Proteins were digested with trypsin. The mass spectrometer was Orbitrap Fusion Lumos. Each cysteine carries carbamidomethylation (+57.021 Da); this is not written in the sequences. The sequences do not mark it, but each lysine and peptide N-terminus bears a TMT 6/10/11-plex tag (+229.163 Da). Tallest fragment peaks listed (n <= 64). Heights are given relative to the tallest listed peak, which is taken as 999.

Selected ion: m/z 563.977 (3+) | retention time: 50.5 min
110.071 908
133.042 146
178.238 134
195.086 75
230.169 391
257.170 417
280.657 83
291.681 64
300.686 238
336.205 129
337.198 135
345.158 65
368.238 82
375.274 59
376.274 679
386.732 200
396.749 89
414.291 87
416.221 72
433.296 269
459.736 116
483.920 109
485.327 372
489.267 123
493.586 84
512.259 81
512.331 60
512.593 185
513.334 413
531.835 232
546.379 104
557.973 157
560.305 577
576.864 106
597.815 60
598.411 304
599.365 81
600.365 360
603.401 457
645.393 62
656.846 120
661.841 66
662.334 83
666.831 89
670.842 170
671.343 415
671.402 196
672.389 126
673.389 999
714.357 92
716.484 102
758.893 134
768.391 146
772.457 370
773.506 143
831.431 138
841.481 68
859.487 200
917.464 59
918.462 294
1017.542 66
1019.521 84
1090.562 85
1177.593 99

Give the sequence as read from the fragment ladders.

Precursor m/z 563.977, charge 3+, neutral mass 1688.909 Da.

y ladder from the C-terminus, baseline water + proton = 19.018:
y1 376.274: +357.256 = K(+229.16)
y2 513.334: +137.060 = H
y3 600.365: +87.031 = S
y4 671.402: +71.037 = A
y5 831.431: +160.029 = C(+57.02)
y6 918.462: +87.031 = S
Last y ion to whole peptide (MH+): 771.45 = an unread stretch

b series, N-terminal end first, starting from the mass of a proton (1.007):
b2 489.267: +488.260 = a gap (could be C(+57.02) + V, or M + Q, after taking off the terminal +229.16, in either order)
b3 560.305: +71.038 = A
b4 673.389: +113.084 = L/I
b5 772.457: +99.068 = V
b6 859.487: +87.030 = S
b7 1019.521: +160.034 = C(+57.02)
b8 1090.562: +71.041 = A
b9 1177.593: +87.031 = S
Gap between the last b ion and the whole peptide (MH+, less water): 494.31 = a gap (could be H + K(+229.16), in either order)

These steps get as far as [488.260]ALVSCASHK, leaving the gaps open. Leu and Ile weigh the same, so both are written L.

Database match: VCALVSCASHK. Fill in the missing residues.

[+229.1629]-VC[+57.0215] weighs 488.262, for the gap of 488.260.
Total: 1688.911 Da calculated, 1688.909 Da from the precursor.

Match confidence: 99%
Peaks accounted for: b4+ at 673.39 | immonium H at 110.07 | y1+ at 376.27 | b3+ at 560.31 | y2++ at 257.17 | y2+ at 513.33 | intact tag at 230.17 | b5+ at 772.46 | y3+ at 600.37 | y6+ at 918.46 | y3++ at 300.69 | b6+ at 859.49 | y4+ at 671.40 | p-H2O+++ at 557.97 | immonium C(cam) at 133.04 | y5+ at 831.43 | y4++ at 336.21 | b2+ at 489.27 | y6++ at 459.74 | b9+ at 1177.59 | b8+ at 1090.56 | b7+ at 1019.52 | y5++ at 416.22 | b6-H2O+ at 841.48 | int. CAL at 345.16 | y3-H2O++ at 291.68 | a4+ at 645.39